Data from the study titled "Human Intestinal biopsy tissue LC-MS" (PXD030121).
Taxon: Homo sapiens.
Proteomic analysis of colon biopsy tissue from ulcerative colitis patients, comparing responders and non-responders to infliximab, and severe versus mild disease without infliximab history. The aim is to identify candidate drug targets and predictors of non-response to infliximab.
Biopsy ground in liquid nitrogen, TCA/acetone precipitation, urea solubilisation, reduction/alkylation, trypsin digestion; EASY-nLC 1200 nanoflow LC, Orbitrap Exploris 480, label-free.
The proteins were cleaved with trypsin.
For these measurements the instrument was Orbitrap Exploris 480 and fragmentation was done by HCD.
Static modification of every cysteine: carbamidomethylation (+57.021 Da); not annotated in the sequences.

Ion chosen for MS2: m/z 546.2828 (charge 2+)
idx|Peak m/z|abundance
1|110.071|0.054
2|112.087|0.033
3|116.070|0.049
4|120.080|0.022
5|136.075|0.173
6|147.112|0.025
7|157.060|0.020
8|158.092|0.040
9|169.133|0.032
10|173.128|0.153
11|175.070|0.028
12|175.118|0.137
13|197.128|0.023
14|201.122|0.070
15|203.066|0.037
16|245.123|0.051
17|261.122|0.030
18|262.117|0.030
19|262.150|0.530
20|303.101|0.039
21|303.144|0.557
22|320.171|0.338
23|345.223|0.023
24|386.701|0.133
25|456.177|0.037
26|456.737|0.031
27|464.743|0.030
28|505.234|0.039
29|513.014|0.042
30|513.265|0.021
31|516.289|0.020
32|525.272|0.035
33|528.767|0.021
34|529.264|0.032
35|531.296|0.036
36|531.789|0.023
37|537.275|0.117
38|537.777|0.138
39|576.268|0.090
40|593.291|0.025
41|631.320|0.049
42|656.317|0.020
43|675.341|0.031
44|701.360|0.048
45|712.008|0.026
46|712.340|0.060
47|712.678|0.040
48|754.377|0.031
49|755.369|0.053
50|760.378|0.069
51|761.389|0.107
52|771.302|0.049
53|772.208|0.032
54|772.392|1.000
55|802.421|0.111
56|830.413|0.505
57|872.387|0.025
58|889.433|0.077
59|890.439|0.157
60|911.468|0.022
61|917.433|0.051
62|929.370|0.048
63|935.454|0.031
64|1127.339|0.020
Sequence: YRPVAGGESR
Estimated probability: 99%
Mods: none
Calculated mass: 1090.5520 Da
Protein: Collagen alpha-1(XII) chain (COL12A1, Q99715)
Taxon: Homo sapiens
Observed mass: 1090.551 Da
Order not shown by the fragments: none
Annotated peaks: immonium R-NH3 = 112.087, immonium Y = 136.075, y1-NH3 = 158.092, int. PV-CO = 169.133, y1 = 175.118, int. PV = 197.128, y2-NH3 = 245.123, y2 = 262.150, b2-NH3 = 303.144, b2 = 320.171, y8(2+) = 386.701, y9(2+) = 464.743, y5 = 505.234, b4 = 516.289, p-H2O(2+) = 537.275, p-NH3(2+) = 537.777, y6 = 576.268, y7 = 675.341, b7 = 701.360, y8-H2O = 754.377, y8-NH3 = 755.369, y8 = 772.392, a8 = 802.421, b8 = 830.413, y9-NH3 = 911.468, b9 = 917.433